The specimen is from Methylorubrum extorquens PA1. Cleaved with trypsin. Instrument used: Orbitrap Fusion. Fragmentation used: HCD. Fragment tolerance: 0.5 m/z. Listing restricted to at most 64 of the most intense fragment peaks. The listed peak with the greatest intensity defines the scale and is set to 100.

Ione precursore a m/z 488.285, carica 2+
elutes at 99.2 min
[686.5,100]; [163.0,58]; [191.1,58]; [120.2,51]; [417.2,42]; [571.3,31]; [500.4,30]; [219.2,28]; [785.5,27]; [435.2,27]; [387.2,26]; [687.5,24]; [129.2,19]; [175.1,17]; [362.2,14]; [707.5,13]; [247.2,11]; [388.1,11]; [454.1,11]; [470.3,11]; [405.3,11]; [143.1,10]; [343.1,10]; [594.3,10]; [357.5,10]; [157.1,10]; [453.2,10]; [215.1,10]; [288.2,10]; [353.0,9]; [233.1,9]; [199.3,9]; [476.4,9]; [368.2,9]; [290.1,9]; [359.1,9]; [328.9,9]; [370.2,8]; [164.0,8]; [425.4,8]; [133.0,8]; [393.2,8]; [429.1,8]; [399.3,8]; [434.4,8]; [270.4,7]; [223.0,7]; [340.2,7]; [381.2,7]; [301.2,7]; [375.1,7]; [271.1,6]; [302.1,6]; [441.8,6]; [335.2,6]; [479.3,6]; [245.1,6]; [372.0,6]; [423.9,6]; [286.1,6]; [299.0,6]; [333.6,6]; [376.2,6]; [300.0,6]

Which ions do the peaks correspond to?
F immonium: 120.2
y1-H2O+: 157.1
a1+: 163.0
y1+: 175.1
b1+: 191.1
y2-NH3+: 271.1
y5++: 286.1
y2+: 288.2
b2+: 290.1
y3-NH3+: 370.2
y3+ or b3-H2O+: 387.2
y7++: 393.2
b3+: 405.3
b4+: 476.4
precursor-H2O++: 479.3
y4+: 500.4
y5+: 571.3
y6+: 686.5
y6+ iso1: 687.5
y7+: 785.5

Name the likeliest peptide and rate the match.
1) (carb)-FVDAIVIR [fairly high]